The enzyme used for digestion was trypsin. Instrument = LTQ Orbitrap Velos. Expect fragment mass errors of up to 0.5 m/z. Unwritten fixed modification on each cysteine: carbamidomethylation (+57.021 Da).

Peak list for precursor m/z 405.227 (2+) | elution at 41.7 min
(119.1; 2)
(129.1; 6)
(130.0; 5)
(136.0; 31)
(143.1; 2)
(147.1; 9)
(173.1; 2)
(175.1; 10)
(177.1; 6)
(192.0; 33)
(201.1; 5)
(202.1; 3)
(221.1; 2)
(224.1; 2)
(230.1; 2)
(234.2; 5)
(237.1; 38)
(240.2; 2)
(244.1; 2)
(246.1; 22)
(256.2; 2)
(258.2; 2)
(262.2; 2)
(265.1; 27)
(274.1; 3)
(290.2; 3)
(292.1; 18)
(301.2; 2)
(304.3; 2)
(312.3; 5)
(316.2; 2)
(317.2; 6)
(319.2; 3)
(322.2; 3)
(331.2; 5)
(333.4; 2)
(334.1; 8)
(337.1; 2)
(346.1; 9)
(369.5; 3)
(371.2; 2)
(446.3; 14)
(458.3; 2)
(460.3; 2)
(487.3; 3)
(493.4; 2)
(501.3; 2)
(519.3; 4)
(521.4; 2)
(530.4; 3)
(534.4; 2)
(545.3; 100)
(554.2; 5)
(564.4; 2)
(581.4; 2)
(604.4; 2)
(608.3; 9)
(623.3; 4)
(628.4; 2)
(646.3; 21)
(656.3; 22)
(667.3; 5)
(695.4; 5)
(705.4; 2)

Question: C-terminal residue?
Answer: Lysine, K.

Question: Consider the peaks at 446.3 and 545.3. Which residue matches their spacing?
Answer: Between the peaks lies a gap of 99.0, matching valine (V), for which the residue mass is 99.1.

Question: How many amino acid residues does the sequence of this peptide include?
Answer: Its length is 7 residues.

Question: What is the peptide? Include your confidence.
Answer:
1. YTVEAVK (0.99)

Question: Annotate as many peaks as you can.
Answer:
129.1	y1-H2O
147.1	y1
237.1	a2
246.1	y2
265.1	b2
317.2	y3
346.1	b3-H2O
446.3	y4
545.3	y5
564.4	b5
646.3	y6